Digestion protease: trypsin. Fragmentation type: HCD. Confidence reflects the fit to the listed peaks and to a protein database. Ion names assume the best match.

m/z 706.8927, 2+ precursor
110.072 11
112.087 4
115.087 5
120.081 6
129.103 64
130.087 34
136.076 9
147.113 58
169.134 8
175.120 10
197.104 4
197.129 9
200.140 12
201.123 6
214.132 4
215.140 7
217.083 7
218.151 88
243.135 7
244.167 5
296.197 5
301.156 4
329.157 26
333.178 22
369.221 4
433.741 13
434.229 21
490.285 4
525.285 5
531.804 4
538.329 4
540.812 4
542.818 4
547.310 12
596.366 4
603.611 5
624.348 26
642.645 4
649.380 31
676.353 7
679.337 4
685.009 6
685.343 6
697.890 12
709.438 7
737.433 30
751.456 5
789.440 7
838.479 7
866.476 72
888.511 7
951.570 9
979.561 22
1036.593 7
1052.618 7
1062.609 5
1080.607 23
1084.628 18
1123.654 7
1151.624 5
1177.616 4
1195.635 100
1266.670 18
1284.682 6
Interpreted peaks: 1195.635 (b11), 218.151 (y2), 866.476 (b8), 129.103 (y1-H2O), 147.113 (y1), 130.087 (y1-NH3), 649.380 (y12(2+)), 737.433 (b7), 329.157 (b3), 624.348 (b6), 1080.607 (b10), 979.561 (b9), 333.178 (y3), 434.229 (y4), 1084.628 (y10), 1266.670 (b12), 433.741 (b8(2+)), 547.310 (y5), 697.890 (precursor-H2O(2+)), 200.140 (y2-H2O), 951.570 (a9), 197.129 (internal PV), 169.134 (internal PV-CO), 1052.618 (a10), 789.440 (y7), 243.135 (internal IE), 676.353 (y6), 217.083 (internal TD), 838.479 (a8), 888.511 (y8), 215.140 (internal LT), 709.438 (a7), 201.123 (y2-NH3), 296.197 (internal PVV), 525.285 (b5), 540.812 (b10(2+)), 1177.616 (b11-H2O), 542.818 (y10(2+)), 112.087 (immonium R-NH3), 369.221 (b7(2+)), 531.804 (b10-H2O(2+)), 490.285 (b9(2+)), 214.132 (internal GR), 538.329 (internal PVVIE)
Likeliest peptide: DGRPVVIELTDAK (99%)
Matched intensity: 88%; Neutral mass: 1411.771 Da; Residues whose order the peaks leave open: G2-R3, P4-V5